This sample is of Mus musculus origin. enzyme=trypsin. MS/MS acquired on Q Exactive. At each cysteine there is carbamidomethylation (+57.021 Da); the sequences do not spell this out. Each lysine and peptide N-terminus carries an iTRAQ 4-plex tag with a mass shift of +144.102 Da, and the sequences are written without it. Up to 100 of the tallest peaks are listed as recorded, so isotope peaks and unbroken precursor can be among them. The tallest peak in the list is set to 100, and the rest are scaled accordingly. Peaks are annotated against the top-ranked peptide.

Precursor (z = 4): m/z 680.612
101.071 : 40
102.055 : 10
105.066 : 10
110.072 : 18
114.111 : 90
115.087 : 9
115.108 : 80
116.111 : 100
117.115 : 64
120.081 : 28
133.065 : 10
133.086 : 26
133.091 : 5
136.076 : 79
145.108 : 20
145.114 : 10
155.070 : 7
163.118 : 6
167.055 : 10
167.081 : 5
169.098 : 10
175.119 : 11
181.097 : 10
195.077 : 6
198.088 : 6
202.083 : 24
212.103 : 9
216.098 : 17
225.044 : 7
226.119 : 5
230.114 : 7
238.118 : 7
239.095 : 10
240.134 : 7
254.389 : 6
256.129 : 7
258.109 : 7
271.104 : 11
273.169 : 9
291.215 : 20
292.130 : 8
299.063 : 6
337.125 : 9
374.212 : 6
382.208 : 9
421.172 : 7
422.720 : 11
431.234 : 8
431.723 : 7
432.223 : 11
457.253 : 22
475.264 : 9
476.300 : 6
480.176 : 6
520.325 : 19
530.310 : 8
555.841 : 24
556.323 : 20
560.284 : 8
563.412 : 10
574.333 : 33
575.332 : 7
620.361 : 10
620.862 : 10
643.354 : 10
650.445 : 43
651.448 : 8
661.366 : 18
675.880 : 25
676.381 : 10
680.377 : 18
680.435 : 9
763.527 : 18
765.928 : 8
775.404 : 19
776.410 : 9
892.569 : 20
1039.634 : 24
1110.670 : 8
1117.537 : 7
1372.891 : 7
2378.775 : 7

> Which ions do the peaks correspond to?
291.215 y1 +K | 563.412 y2 +K | 650.445 y3 +S | 763.527 y4 +I | 892.569 y5 +E | 1039.634 y6 +F | 520.325 y6 2+ | 1110.670 y7 +A | 555.841 y7 2+ | 620.361 y8 2+ +E | 765.928 y10 2+ +YQ | 273.169 b1 +Q | 374.212 b2 +T | 475.264 b3 +T | 574.333 b4 +V | 661.366 b5 +S | 775.404 b6 +N | 675.880 y9-NH3 2+ | 457.253 b3-H2O | 556.323 b4-H2O | 643.354 b5-H2O | 198.088 int. SQ-H2O | 202.083 int. SN | 216.098 int. SQ | 230.114 int. QE-CO | 258.109 int. QE | 292.130 int. YQ | 421.172 int. YQE | 101.071 Q immonium | 102.055 E immonium | 120.081 F immonium | 136.076 Y immonium | 145.108 intact tag | 114.111 tag reporter | 115.108 tag reporter | 116.111 tag reporter | 117.115 tag reporter | 575.332 b4 M+1 | 620.862 y8 2+ M+1 | 651.448 y3 M+1 | 676.381 y9-NH3 2+ M+1 | 776.410 b6 M+1

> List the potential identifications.
QTTVSNSQQAYQEAFEISKK
Posterior probability: 0.99

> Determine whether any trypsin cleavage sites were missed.
No cut occurred after K19, so the count is 1.